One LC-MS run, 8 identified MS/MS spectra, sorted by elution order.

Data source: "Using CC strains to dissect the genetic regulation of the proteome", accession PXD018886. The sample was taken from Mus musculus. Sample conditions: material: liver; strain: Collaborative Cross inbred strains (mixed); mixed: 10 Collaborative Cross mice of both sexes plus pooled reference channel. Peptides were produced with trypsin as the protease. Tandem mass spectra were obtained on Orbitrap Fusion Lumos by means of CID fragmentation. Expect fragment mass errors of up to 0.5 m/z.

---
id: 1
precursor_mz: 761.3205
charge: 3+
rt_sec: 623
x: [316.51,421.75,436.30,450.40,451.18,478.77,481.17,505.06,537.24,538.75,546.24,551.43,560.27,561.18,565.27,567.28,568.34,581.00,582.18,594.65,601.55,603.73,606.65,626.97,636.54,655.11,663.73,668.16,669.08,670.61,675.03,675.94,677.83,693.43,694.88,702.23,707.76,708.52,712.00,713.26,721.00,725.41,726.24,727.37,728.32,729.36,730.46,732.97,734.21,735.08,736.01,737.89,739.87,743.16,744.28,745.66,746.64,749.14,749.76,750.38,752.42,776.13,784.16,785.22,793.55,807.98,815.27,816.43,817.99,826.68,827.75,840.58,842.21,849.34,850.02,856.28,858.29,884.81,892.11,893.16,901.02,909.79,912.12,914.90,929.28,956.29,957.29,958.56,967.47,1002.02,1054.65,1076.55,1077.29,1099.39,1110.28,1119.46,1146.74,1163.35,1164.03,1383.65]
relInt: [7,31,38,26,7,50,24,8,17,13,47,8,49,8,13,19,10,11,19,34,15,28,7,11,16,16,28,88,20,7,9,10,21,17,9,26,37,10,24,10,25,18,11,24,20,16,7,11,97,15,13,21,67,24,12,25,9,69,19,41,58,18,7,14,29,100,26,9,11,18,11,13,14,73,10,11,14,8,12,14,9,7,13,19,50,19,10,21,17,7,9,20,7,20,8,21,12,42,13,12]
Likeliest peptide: [TMT6plex]-GGHMDDGGYSM[Oxidation]NFTMSSSR, 0.99
Mods: a TMT 6/10/11-plex tag on the N-terminus and oxidation on M11 | Matched intensity: 45% | Backbone bonds with an ion: 11 of 18 | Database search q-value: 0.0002
What each peak is:
mz,ion
421.75,b6(2+)
436.30,y4
478.77,b8(2+)
481.17,b3
538.75,y9(2+)
560.27,b9(2+)
567.28,y5
582.18,y10(2+)
594.65,b10-H2O(2+)
603.73,b10(2+)
663.73,y11(2+)
668.16,y6
669.08,y6+i
721.00,y13(2+)
734.21,b12(2+)
807.98,b13(2+)
815.27,y7
816.43,y7+i
842.21,b6
849.34,b14-H2O(2+)
858.29,b14(2+)
914.90,b15-H2O(2+)
929.28,y8
956.29,b8
957.29,b8+i
967.47,b16(2+)
1002.02,b17-H2O(2+)
1119.46,b9
1163.35,y10

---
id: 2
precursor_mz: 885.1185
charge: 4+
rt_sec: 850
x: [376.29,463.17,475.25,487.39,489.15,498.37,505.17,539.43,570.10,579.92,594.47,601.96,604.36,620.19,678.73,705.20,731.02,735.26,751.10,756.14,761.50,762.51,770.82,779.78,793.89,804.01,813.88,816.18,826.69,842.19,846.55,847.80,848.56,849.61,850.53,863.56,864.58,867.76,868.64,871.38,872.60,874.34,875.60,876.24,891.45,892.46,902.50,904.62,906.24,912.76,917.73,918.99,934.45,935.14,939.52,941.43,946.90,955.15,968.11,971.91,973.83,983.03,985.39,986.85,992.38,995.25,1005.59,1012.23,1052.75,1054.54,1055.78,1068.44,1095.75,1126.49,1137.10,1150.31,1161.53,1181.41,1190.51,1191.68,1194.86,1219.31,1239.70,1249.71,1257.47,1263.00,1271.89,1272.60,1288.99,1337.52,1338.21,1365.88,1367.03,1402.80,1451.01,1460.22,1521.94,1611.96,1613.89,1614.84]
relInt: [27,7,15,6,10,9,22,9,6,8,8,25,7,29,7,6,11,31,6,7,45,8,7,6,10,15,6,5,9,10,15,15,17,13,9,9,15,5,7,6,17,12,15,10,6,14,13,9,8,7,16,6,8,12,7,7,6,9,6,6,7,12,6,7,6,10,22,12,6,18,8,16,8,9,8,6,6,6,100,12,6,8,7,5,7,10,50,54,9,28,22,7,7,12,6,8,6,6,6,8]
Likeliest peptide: [TMT6plex]-DDATGDLEDDGEDDSAERDEYMEDDEK[TMT6plex], 0.90
Mods: a TMT 6/10/11-plex tag on the N-terminus and a TMT 6/10/11-plex tag on K27 | Matched intensity: 29% | Backbone bonds with an ion: 11 of 26 | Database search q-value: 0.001
What each peak is:
mz,ion
376.29,y1
498.37,y6(2+)
505.17,y2
620.19,y3
735.26,y4
779.78,y10(2+)
874.34,y20(3+)
995.25,y6
1068.44,b18(2+)
1161.53,b9
1190.51,b20(2+)
1263.00,b21-H2O(2+)
1271.89,b21(2+)
1337.52,b22(2+)

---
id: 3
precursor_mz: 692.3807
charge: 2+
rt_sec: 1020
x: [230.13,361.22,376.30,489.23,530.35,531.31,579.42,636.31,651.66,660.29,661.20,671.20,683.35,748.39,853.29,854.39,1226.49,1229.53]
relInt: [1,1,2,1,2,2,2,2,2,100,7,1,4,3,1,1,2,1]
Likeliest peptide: [TMT6plex]-MQM[Oxidation]PFQK[TMT6plex], 0.90
Mods: a TMT 6/10/11-plex tag on the N-terminus, oxidation on M3 and a TMT 6/10/11-plex tag on K7 | Matched intensity: 8% | Backbone bonds with an ion: 3 of 6 | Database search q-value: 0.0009
What each peak is:
mz,ion
361.22,b1
376.30,y1
636.31,b3
683.35,precursor-H2O(2+)
748.39,y4

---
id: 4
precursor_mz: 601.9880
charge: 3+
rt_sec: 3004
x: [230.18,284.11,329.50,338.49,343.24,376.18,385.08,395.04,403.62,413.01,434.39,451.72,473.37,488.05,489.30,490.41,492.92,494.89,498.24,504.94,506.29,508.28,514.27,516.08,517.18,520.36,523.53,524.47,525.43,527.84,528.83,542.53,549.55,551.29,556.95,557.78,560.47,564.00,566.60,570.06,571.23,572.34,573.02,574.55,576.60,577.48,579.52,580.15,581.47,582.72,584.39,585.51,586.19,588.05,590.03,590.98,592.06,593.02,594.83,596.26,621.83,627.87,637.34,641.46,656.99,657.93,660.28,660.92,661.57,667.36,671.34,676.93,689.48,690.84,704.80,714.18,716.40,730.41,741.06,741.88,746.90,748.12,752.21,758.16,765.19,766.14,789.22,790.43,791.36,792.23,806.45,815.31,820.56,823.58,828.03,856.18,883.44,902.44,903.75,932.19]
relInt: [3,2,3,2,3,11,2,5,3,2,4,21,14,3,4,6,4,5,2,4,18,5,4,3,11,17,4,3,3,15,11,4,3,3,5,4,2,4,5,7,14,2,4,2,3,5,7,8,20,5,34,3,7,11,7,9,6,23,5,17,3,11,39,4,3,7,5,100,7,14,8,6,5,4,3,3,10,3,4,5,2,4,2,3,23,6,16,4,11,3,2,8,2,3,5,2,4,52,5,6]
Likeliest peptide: [TMT6plex]-LYPWIHQFSNNR, 0.99
Mods: a TMT 6/10/11-plex tag on the N-terminus | Matched intensity: 30% | Backbone bonds with an ion: 7 of 11 | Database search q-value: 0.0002
What each peak is:
mz,ion
343.24,b1
451.72,y7(2+)
506.29,b2
520.36,b6(2+)
584.39,b7(2+)
596.26,precursor-H2O(3+)
637.34,y5
765.19,y6
766.14,y6+i
789.22,b4
815.31,b11(2+)
902.44,y7 or b5

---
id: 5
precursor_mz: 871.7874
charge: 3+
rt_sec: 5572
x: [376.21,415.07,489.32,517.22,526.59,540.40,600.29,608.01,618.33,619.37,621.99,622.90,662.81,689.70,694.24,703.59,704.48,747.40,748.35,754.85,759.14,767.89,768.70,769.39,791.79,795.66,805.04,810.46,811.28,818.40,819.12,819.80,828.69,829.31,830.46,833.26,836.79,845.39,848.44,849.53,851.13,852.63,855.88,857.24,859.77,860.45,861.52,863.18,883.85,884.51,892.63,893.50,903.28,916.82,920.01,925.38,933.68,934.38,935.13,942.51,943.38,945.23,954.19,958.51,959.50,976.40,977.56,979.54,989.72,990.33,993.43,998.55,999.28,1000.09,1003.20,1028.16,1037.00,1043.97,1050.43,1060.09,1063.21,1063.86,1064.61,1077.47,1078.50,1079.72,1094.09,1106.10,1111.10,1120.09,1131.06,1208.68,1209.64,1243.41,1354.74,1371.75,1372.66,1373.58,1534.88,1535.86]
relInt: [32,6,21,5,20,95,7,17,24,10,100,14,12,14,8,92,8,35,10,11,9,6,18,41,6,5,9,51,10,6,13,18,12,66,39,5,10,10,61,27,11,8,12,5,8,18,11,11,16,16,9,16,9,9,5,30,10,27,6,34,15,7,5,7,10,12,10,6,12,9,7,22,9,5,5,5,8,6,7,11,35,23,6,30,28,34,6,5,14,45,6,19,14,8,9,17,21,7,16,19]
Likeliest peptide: [TMT6plex]-INAWDLHYYMTQTEELK[TMT6plex], 0.99
Mods: a TMT 6/10/11-plex tag on the N-terminus and a TMT 6/10/11-plex tag on K17 | Matched intensity: 54% | Backbone bonds with an ion: 13 of 16 | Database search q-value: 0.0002
What each peak is:
mz,ion
376.21,y1
489.32,y2
540.40,b7(2+)
600.29,y3-H2O
618.33,y3
619.37,y3+i
621.99,b8(2+)
703.59,b9(2+)
747.40,y4
748.35,y4+i
767.89,y10(2+)
768.70,b10(2+)
810.46,b11-H2O(2+)
829.31,b5
830.46,b5+i
848.44,y5
849.53,y5+i
883.85,b12(2+) or y12-H2O(2+)
934.38,b13(2+)
942.51,b6
943.38,b6+i
958.51,y6-H2O
959.50,y6-NH3
976.40,y6
998.55,b14(2+)
1043.97,y14(2+)
1063.21,b15(2+)
1077.47,y7
1208.68,y8
1209.64,y8+i
1371.75,y9

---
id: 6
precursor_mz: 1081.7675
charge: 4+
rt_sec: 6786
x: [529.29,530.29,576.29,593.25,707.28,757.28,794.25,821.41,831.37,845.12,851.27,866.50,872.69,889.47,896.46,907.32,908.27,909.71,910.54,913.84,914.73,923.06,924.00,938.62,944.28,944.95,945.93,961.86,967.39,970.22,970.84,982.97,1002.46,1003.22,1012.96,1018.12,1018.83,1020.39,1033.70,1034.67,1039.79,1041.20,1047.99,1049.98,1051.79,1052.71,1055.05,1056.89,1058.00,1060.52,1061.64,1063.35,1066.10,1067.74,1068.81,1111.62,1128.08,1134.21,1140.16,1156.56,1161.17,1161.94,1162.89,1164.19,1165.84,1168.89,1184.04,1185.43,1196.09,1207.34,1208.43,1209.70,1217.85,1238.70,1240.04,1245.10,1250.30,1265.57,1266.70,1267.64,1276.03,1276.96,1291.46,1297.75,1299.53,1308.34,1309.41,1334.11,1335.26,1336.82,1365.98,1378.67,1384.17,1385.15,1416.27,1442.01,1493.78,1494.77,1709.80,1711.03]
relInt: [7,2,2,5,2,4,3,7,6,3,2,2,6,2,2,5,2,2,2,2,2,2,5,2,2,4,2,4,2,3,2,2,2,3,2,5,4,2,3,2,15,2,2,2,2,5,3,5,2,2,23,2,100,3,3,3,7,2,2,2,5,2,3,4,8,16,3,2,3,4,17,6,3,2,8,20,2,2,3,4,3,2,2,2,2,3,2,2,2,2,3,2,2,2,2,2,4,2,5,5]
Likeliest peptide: [TMT6plex]-AQFMSLWDGLDTDHSC[Carbamidomethyl]QVIVMGATNRPQDLDSAIM[Oxidation]R, 0.98
Mods: a TMT 6/10/11-plex tag on the N-terminus, carbamidomethylation on C16 and oxidation on M35 | Matched intensity: 22% | Backbone bonds with an ion: 11 of 35 | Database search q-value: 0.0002
What each peak is:
mz,ion
593.25,y5
794.25,b5
821.41,y7
907.32,b6
908.27,b6+i
1002.46,y18(2+)
1039.79,y28(3+)
1161.17,b18(2+)
1168.89,b29(3+)
1196.09,y21(2+)
1208.43,b8 or b19-H2O(2+)
1240.04,y22(2+)
1378.67,b10
1416.27,y25(2+)
1493.78,b11
1494.77,b11+i
1709.80,b13

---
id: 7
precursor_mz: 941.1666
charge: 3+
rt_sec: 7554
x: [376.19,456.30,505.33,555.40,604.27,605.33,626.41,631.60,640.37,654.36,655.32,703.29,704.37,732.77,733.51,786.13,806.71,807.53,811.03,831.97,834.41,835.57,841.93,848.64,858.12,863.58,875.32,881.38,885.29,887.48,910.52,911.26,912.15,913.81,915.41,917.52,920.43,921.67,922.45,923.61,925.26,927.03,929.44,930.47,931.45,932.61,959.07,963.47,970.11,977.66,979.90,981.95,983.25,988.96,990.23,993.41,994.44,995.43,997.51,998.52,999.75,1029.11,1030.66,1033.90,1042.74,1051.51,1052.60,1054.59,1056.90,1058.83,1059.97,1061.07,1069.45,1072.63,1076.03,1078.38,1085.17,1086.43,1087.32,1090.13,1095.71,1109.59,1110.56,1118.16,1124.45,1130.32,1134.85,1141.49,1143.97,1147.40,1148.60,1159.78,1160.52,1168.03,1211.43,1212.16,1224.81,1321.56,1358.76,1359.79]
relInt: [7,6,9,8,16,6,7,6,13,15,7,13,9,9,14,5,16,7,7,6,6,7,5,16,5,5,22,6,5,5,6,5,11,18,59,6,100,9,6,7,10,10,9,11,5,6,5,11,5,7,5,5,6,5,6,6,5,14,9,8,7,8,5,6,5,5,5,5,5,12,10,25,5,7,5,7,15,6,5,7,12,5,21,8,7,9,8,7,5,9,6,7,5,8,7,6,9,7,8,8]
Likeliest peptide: [TMT6plex]-LLVVPMDGSHWFTM[Oxidation]QMVVEK[TMT6plex], 0.95
Mods: a TMT 6/10/11-plex tag on the N-terminus, oxidation on M14 and a TMT 6/10/11-plex tag on K20 | Matched intensity: 18% | Backbone bonds with an ion: 13 of 19 | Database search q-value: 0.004
What each peak is:
mz,ion
376.19,y1
456.30,b2
505.33,y2
555.40,b3 or y7(2+)
604.27,y3
605.33,y3+i
654.36,b4
655.32,b4+i
703.29,y4
732.77,b11(2+)
806.71,b12(2+)
834.41,y5
875.32,y12-H2O(2+)
930.47,b14(2+)
997.51,b7
1054.59,b8
1141.49,b9

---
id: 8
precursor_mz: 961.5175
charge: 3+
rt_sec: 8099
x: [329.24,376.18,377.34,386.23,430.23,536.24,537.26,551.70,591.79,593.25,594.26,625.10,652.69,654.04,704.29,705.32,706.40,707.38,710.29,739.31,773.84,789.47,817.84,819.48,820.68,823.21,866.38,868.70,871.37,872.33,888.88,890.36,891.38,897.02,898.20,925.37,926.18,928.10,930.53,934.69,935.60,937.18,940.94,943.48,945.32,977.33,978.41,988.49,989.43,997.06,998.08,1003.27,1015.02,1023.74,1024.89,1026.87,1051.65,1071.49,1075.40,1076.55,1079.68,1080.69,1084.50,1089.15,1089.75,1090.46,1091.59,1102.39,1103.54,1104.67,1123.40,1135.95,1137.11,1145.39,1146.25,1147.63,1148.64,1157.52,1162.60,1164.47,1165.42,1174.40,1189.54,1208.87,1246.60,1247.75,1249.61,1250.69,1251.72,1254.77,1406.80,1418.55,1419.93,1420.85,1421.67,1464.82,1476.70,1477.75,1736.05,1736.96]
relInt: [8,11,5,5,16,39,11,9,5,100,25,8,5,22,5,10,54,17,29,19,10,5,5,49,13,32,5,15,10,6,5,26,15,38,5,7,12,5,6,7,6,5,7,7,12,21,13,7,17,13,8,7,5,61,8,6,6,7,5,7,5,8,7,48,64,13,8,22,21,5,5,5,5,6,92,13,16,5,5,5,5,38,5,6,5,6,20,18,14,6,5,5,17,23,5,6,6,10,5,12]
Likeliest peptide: [TMT6plex]-VTPGSTC[Carbamidomethyl]AVFGLGC[Carbamidomethyl]VGLSAIIGC[Carbamidomethyl]K[TMT6plex], 0.99
Mods: a TMT 6/10/11-plex tag on the N-terminus, carbamidomethylation on C7, carbamidomethylation on C14, carbamidomethylation on C23 and a TMT 6/10/11-plex tag on K24 | Matched intensity: 52% | Backbone bonds with an ion: 15 of 23 | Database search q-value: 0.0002
What each peak is:
mz,ion
329.24,b1
376.18,y1
430.23,b2
536.24,y2
537.26,y2+i
551.70,b9(2+)
593.25,y3
594.26,y3+i
706.40,y4
707.38,y4+i
710.29,b12(2+)
739.31,b13(2+)
819.48,y5
820.68,y5+i
868.70,b15(2+)
890.36,y6
891.38,y6+i
897.02,b16(2+)
997.06,b18(2+)
1023.74,b19-H2O(2+)
1084.50,b9-H2O
1089.15,b20(2+)
1090.46,y8
1091.59,y8+i
1102.39,b9
1147.63,y9
1174.40,b22(2+)
1246.60,y10
1249.61,b10
1250.69,b10+i
1406.80,y11
1476.70,b13